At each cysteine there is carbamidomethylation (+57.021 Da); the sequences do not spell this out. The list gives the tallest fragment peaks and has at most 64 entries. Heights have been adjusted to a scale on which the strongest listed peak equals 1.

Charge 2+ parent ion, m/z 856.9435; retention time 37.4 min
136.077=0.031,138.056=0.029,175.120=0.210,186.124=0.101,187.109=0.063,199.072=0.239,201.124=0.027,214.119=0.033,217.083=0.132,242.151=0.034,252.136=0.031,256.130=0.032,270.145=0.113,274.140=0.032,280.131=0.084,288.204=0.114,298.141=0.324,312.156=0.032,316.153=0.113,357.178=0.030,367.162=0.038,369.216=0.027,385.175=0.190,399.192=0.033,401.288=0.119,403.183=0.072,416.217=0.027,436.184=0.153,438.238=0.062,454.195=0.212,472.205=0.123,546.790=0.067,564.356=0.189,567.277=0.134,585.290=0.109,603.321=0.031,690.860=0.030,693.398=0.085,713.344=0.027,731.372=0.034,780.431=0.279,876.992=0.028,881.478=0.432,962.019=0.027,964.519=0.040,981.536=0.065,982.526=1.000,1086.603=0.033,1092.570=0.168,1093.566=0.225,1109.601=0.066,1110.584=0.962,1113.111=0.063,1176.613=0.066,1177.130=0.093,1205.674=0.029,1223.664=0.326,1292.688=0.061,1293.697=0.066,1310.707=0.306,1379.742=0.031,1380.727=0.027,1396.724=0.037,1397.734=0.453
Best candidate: ESVSSLQTTSQ(deam)YLIR (99%)
Formula: C73H121N19O28; Calculated monoisotopic mass: 1711.8628 Da; Error: +5.6 ppm; Organism: Homo sapiens; Neutral mass: 1711.872 Da; Order not fixed by the main ion series: E1-S2
Assignments: 136.077 immonium Y | 175.120 y1 | 187.109 internal SV | 199.072 b2-H2O | 201.124 internal SL | 217.083 b2 | 242.151 internal LQ | 256.130 internal SVS-H2O | 274.140 internal SVS | 288.204 y2 | 298.141 b3-H2O | 316.153 b3 | 385.175 b4-H2O | 401.288 y3 | 403.183 b4 | 416.217 internal SSLQ | 472.205 b5-H2O | 546.790 y9-H2O²⁺ | 564.356 y4 | 585.290 b6-H2O | 690.860 y12-NH3²⁺ | 693.398 y5 | 713.344 b7-H2O | 780.431 y6 | 881.478 y7 | 964.519 y8-H2O | 982.526 y8 | 1092.570 y9-H2O | 1093.566 y9-NH3 | 1110.584 y9 | 1205.674 y10-H2O | 1223.664 y10 | 1292.688 y11-H2O | 1293.697 y11-H2O+i | 1310.707 y11 | 1397.734 y12

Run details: Organism: Homo sapiens. Enzyme used for proteolysis: trypsin. MS2 fragmentation method: HCD.